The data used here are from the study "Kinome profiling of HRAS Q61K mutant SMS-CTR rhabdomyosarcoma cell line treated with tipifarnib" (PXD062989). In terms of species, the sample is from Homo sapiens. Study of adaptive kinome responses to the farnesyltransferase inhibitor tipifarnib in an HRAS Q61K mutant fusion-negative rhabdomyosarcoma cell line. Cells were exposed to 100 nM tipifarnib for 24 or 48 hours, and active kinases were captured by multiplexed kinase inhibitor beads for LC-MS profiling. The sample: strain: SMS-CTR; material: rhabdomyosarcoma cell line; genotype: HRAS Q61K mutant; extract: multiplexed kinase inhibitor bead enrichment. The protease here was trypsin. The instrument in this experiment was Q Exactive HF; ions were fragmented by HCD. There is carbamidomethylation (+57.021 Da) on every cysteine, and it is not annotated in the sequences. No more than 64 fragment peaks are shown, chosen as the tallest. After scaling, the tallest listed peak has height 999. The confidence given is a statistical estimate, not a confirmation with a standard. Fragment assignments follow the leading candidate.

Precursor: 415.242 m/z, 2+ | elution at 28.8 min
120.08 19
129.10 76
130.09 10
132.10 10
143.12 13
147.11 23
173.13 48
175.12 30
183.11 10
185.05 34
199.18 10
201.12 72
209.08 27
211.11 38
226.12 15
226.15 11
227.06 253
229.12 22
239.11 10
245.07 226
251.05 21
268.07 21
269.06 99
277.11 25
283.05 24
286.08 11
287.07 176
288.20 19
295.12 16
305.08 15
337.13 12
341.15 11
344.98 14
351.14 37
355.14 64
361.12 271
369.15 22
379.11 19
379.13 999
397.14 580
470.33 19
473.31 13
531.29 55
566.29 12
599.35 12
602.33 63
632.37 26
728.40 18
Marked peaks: 147.11 is y1, 473.31 is y4, 129.10 is y1-H2O, 130.09 is y1-NH3, 566.29 is b5-H2O
Candidate: QDLLNVK
Confidence in the match: very low
Precursor neutral mass: 828.469 Da